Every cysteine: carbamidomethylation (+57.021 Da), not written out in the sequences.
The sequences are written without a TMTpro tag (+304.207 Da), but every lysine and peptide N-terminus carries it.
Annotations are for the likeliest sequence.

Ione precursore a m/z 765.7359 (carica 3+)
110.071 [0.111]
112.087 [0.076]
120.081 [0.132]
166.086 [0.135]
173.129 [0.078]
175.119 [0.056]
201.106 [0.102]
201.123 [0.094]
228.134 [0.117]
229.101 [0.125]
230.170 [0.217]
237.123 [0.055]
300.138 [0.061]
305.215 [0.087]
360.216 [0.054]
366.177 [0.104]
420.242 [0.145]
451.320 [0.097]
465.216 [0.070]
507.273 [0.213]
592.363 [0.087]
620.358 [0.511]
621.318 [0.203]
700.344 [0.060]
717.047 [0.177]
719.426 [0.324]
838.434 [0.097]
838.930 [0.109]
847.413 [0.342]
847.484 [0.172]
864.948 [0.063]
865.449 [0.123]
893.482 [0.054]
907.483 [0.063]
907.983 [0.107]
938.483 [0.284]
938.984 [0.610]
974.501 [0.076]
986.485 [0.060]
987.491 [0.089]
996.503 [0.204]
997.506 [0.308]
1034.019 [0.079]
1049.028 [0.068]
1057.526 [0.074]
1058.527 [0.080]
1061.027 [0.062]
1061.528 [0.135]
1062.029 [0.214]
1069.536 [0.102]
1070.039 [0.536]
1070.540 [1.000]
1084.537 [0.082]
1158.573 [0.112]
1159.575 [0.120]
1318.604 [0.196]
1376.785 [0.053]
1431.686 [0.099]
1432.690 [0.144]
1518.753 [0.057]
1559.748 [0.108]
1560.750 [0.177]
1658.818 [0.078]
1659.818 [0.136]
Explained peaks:
166.086: y1
237.123: y2
465.216: y4
621.318: y5
847.413: y7
938.483: y16²⁺
420.242: b1
507.273: b2
620.358: b3
719.426: b4
847.484: b5
986.485: y8-NH3
1057.526: y9-NH3
1158.573: y10-NH3
1318.604: y11-NH3
1431.686: y12-NH3
1559.748: y13-NH3
1658.818: y14-NH3
907.483: b13-NH3²⁺
592.363: a3
300.138: internal PMA
112.087: immonium R-NH3
120.081: immonium F
305.215: cleaved tag
907.983: b13-NH3²⁺ iso1
938.984: y16²⁺ iso1
1058.527: y9-NH3 iso1
1159.575: y10-NH3 iso1
1432.690: y12-NH3 iso1
1560.750: y13-NH3 iso1
1659.818: y14-NH3 iso1
Putative peptide: DSIVQLCTARPERPMAF
Reliability: secure
Mods: only the fixed ones
Molecular formula: C93[13C]7H164N26[15N]2O29S2
Monoisotopic mass: 2294.1836 Da
Precursor error: +1.0 ppm
Backbone bonds with an ion: 10 of 16
Protein match: cAMP-dependent protein kinase type I-alpha regulatory subunit (PRKAR1A, P10644)
Position in protein: 33-49
Taxon: Homo sapiens
Cleavage: one end was not made by the enzyme
Stretches of unproven order: L6-R10, P11-E12, P14-M15

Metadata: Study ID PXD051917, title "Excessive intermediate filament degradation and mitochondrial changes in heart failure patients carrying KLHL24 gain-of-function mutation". Species sampled: Homo sapiens. The proteins were cleaved with trypsin. Precursors were fragmented using HCD; instrument: Orbitrap Exploris 480.